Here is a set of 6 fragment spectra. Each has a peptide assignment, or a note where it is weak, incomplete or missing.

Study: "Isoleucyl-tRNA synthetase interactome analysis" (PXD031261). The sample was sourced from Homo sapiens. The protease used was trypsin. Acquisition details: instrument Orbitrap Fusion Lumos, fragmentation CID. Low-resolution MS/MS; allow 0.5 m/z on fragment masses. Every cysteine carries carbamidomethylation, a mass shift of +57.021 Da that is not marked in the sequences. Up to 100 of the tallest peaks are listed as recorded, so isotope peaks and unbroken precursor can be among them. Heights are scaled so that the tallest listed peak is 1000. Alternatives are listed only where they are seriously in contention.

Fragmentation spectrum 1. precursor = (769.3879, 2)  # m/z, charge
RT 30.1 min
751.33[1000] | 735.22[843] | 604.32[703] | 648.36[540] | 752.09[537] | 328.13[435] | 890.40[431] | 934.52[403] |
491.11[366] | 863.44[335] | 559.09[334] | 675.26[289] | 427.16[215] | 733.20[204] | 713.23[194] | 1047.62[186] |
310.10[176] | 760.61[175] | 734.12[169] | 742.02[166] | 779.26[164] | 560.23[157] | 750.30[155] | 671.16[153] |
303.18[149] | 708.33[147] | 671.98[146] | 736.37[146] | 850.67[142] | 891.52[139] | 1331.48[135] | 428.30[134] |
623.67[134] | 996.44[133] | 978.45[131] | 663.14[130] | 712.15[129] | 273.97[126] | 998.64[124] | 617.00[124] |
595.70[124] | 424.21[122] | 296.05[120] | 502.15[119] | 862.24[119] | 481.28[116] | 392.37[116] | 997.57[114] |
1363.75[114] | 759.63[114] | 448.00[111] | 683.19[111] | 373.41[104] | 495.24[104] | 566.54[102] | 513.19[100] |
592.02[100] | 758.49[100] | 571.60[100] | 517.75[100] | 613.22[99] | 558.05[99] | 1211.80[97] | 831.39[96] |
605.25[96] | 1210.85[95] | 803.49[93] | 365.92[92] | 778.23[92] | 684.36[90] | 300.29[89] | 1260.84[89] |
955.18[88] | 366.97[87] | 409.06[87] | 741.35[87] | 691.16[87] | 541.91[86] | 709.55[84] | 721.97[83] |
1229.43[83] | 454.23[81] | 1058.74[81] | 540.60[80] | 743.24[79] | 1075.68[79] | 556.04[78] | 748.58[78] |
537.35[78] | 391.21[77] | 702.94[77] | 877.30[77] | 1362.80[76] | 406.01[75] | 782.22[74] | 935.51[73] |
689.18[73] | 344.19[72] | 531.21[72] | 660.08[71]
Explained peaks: 648.36 y5 | 735.22 y6 +S | 863.44 y7 +Q | 934.52 y8 +A | 1047.62 y9 +L | 328.13 b3 +(fo)-NNA | 491.11 b4 +Y | 604.32 b5 +L | 675.26 b6 +A | 803.49 b7 +Q | 890.40 b8 +S | 310.10 b3-H2O or y2 | 760.61 p-H2O++ | 605.25 b5 isotope | 736.37 y6 isotope | 891.52 b8 isotope | 935.51 y8 isotope
Call: (fo)-NNAYLAQSPQLYK - 0.90
Error: +2.6 ppm
Share of listed intensity explained: 34%

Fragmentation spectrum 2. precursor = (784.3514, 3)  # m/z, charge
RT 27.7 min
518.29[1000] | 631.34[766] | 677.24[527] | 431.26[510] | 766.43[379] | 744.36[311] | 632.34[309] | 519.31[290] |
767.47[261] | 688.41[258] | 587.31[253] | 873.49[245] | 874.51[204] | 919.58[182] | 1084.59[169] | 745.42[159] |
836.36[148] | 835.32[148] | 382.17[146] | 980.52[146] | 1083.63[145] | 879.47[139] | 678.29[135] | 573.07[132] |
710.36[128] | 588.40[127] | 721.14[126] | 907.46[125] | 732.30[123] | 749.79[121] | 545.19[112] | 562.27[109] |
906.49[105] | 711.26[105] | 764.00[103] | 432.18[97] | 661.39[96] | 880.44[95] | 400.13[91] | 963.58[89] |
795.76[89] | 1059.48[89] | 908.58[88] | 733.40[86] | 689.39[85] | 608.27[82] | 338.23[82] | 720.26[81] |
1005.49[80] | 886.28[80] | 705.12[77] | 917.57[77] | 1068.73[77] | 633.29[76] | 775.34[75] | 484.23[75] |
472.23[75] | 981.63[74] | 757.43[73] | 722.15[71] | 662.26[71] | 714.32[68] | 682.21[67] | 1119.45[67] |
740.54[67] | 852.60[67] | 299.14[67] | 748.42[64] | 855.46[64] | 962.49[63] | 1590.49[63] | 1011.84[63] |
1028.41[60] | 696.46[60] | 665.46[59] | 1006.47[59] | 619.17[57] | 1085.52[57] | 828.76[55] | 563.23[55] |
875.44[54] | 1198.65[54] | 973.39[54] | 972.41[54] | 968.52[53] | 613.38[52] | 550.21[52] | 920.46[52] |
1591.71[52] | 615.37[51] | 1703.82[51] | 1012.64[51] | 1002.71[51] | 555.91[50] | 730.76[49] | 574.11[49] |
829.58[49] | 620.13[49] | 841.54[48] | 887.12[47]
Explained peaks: 431.26 y4 | 518.29 y5 +S | 631.34 y6 +L | 744.36 y7 +I | 873.49 y8 +E | 608.27 y11++ +RGE | 1068.73 y18++ | 1005.49 b8 | 917.57 b15++ | 613.38 y6-H2O | 855.46 y8-H2O | 1198.65 y11-NH3 | 400.13 b4-NH3 | 562.27 b5-H2O | 677.24 b6-H2O | 1119.45 b9-NH3 | 730.76 b12-H2O++ | 980.52 b17-H2O++ | 795.76 b13-NH3++ or b13-H2O++ | 1059.48 y10 or y18-H2O++ | 432.18 y4 isotope | 519.31 y5 isotope | 632.34 y6 isotope | 745.42 y7 isotope | 1006.47 b8 isotope
Call: QSNSYDM(diox)FMRGEEILSGAQR - 0.45; alternatively QSNSYDMFM(diox)RGEEILSGAQR - 0.40

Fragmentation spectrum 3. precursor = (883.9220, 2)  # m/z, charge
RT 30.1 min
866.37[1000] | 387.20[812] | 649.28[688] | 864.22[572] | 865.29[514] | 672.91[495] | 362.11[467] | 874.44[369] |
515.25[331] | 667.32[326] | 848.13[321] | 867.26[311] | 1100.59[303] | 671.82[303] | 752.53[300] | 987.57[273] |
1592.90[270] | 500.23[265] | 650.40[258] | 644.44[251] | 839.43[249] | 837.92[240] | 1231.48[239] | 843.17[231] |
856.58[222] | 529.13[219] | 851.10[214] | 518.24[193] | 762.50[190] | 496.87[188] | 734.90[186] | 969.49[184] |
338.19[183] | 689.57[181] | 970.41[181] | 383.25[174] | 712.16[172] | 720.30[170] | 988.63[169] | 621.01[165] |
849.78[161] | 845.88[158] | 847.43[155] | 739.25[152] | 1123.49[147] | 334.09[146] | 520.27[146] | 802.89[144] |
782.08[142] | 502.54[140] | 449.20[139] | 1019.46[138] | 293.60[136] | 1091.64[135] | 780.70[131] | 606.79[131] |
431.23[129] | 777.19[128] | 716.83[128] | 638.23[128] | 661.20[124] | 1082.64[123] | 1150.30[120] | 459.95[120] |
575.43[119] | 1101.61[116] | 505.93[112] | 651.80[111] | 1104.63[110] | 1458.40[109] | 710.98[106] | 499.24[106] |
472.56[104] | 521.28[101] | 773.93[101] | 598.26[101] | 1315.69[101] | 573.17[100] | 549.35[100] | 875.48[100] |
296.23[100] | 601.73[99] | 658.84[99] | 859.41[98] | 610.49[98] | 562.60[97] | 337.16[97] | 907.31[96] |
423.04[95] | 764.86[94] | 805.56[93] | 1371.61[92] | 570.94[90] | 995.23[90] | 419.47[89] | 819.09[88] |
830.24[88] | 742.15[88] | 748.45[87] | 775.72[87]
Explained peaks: none made
Call: no peptide assigned

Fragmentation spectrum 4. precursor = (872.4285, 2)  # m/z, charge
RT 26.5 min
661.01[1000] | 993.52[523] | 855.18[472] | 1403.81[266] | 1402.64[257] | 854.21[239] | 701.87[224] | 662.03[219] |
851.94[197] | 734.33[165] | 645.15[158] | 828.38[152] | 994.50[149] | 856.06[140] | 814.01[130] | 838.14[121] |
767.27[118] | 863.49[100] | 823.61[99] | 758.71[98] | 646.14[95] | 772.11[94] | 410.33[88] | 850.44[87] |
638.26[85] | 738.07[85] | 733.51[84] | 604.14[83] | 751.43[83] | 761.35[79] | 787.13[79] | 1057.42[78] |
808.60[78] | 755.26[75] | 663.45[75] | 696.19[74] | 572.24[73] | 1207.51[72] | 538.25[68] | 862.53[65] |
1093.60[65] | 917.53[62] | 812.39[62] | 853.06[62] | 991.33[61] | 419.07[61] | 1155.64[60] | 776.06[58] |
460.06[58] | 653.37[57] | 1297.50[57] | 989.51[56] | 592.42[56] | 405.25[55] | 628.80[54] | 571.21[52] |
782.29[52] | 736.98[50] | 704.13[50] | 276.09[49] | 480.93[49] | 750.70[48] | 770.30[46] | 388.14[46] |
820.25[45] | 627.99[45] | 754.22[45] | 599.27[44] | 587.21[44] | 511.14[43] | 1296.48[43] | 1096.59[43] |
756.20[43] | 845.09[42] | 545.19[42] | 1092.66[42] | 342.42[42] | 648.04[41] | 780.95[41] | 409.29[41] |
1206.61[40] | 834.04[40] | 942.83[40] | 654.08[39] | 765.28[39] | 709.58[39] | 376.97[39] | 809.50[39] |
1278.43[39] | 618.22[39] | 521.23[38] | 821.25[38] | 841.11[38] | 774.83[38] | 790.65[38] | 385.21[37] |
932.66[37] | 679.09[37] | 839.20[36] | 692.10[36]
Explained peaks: 696.19 y5 | 767.27 y6 +A | 993.52 y8 +PE | 1206.61 y10 +NV | 604.14 y10++ | 1402.64 y12 +PV | 701.87 y12++ | 758.71 y13++ +I | 538.25 b5 | 751.43 b7 +NV | 733.51 b7-H2O | 734.33 b7-NH3 | 863.49 p-H2O++ | 994.50 y8 isotope | 1403.81 y12 isotope
Call: EVIPVNVPEAQEEM(diox)K - 0.90
Error: +1.6 ppm
Share of listed intensity explained: 25%

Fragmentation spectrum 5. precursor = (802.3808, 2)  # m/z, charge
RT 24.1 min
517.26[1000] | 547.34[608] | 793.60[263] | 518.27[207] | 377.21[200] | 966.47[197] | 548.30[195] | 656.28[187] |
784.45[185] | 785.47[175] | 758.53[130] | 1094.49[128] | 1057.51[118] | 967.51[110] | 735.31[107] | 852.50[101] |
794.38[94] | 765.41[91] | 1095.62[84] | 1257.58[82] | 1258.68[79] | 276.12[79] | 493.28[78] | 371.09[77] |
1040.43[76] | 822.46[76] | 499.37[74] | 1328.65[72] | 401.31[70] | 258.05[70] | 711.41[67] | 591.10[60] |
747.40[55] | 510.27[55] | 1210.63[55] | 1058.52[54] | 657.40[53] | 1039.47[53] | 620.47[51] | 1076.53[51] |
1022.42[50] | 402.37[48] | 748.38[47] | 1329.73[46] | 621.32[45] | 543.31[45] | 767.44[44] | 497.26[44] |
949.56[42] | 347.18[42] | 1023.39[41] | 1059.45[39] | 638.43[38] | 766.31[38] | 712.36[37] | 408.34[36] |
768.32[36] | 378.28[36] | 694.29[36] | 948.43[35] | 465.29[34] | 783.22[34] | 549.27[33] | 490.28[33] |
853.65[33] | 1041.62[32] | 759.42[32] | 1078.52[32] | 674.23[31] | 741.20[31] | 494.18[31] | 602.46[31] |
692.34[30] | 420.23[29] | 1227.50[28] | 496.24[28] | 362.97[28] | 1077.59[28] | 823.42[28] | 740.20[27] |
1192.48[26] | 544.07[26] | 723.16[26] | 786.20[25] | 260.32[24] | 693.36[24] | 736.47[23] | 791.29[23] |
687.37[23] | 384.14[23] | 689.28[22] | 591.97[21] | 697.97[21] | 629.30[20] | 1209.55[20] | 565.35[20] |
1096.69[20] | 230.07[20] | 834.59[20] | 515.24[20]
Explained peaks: 377.21 y3 +TTR | 490.28 y4 +L | 547.34 y5 +G | 765.41 y6 +W(diox) | 852.50 y7 +S | 966.47 y8 +N | 1094.49 y9 +Q | 1257.58 y10 +Y | 347.18 b3 +QFA | 510.27 b4 +Y | 638.43 b5 +Q | 1057.51 b8 +NSW(diox) | 1227.50 b10 +GL | 747.40 y6-H2O | 948.43 y8-H2O | 1076.53 y9-H2O | 493.28 b4-NH3 | 735.31 b6-NH3 | 1039.47 b8-H2O | 1040.43 b8-NH3 | 1209.55 b10-H2O | 793.60 p-H2O++ | 378.28 y3 isotope | 494.18 b4-NH3 isotope | 548.30 y5 isotope | 736.47 b6-NH3 isotope | 766.31 y6 isotope | 853.65 y7 isotope | 967.51 y8 isotope | 1041.62 b8-NH3 isotope | 1058.52 b8 isotope | 1095.62 y9 isotope | 1258.68 y10 isotope
Call: QFAYQNSW(diox)GLTTR - 0.90
Error: +2.7 ppm
Share of listed intensity explained: 43%

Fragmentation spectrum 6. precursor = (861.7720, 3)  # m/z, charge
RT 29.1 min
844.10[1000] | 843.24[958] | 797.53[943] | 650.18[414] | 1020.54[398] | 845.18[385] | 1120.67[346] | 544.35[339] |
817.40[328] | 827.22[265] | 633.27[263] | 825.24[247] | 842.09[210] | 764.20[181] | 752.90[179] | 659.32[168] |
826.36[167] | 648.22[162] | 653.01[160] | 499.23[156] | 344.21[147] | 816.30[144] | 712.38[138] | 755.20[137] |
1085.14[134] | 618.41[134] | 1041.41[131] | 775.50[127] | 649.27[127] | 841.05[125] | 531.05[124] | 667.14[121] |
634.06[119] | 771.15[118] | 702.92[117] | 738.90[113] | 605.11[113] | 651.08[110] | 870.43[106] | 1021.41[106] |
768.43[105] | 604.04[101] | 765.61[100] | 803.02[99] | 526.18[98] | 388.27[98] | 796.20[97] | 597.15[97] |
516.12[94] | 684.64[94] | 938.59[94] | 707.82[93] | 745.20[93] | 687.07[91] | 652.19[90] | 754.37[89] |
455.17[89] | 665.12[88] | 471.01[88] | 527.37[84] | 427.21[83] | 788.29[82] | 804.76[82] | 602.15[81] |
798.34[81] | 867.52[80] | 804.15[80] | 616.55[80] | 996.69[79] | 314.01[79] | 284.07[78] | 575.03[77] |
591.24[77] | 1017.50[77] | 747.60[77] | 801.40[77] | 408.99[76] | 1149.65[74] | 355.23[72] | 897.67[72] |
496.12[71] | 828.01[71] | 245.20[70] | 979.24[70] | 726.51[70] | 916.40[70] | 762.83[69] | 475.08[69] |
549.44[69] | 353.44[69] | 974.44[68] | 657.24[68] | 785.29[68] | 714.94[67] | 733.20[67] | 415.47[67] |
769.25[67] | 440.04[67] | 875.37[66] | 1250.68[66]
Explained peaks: 712.38 y6 | 875.37 y7 +M(diox) | 974.44 y8 +V | 1020.54 y18++ | 1085.14 y19++ +E | 1120.67 y20++ +A | 785.29 y21+++ +L | 344.21 b3 +TEL | 544.35 b5 +AE | 754.37 b7 +PI | 938.59 b9 +AI | 755.20 b14++ | 526.18 b5-H2O
Call: TELAEPIAIRPTSETVM(diox)YPAYAK - 0.35